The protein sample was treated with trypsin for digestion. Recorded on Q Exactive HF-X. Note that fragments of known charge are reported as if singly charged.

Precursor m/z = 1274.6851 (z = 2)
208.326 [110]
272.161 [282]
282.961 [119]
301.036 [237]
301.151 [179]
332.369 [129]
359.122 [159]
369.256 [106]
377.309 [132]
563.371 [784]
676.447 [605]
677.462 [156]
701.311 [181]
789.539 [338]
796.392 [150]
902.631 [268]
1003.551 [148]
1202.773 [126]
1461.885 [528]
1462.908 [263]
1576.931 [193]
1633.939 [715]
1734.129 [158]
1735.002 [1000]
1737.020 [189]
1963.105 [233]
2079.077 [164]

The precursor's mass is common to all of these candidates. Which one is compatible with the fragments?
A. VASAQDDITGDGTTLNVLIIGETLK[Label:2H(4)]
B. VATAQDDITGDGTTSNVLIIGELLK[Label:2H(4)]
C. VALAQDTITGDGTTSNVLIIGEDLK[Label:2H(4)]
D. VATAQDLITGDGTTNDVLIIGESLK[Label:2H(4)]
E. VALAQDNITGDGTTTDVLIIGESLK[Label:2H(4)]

B, peptide VATAQDDITGDGTTSNVLIIGELLK[Label:2H(4)]. Matches among the b and y ions: 0 for A, 13 for B, 0 for C, 2 for D and 0 for E.

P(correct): 99%
Fragment matches:
272.161 → b3
301.151 → internal TAQ
359.122 → internal QDD
377.309 → y3
563.371 → y5
676.447 → y6
701.311 → b7
789.539 → y7
796.392 → b8-H2O
902.631 → y8
1202.773 → y11
1461.885 → y14
1576.931 → y15
1633.939 → y16
1735.002 → y17
1963.105 → y19